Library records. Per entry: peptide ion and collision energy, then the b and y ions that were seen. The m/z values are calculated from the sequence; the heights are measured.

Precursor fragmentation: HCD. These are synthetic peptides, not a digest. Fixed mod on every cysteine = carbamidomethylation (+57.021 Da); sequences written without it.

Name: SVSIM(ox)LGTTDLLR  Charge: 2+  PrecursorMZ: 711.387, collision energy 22
175.119, 12 = y1+; 187.108, 19 = b2+; 274.140, 17 = b3+; 288.203, 8 = y2+; 387.224, 10 = b4+; 401.287, 5 = y3+; 516.314, 7 = y4+; 518.279, 34 = y9++; 534.259, 18 = b5+; 574.821, 32 = y10++
617.362, 16 = y5+; 618.337, 84 = y11++; 647.343, 17 = b6+; 667.871, 3 = y12++; 704.365, 4 = b7+; 718.409, 22 = y6+; 775.431, 100 = y7+; 805.412, 2 = b8+; 888.515, 59 = y8+; 906.460, 2 = b9+
1021.487, 2 = b10+; 1035.550, 74 = y9+; 1134.571, 2 = b11+; 1148.634, 7 = y10+; 1235.666, 27 = y11+; 1247.655, 3 = b12+

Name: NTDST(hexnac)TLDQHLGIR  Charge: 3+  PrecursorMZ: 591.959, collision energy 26
175.119, 32 = y1+; 216.098, 71 = b2+; 288.203, 5 = y2+; 331.125, 20 = b3+; 345.224, 75 = y3+; 418.157, 21 = b4+; 419.730, 7 = y7++; 458.309, 43 = y4+; 526.796, 23 = y9++; 595.367, 38 = y5+
678.859, 98 = y10++; 715.326, 10 = b11++; 723.426, 76 = y6+; 838.453, 100 = y7+; 951.537, 59 = y8+; 1052.585, 61 = y9+; 1356.712, 17 = y10+

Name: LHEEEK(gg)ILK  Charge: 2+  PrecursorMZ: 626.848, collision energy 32
147.113, 13 = y1+; 251.150, 61 = b2+; 260.197, 14 = y2+; 373.281, 4 = y3+; 380.193, 13 = b3+; 440.712, 2 = b6++; 509.235, 5 = b4+; 570.306, 100 = y8++; 615.419, 7 = y4+; 638.278, 5 = b5+
744.461, 5 = y5+; 873.504, 22 = y6+; 880.416, 13 = b6+; 993.500, 17 = b7+; 1002.547, 83 = y7+; 1106.584, 7 = b8+; 1139.605, 4 = y8+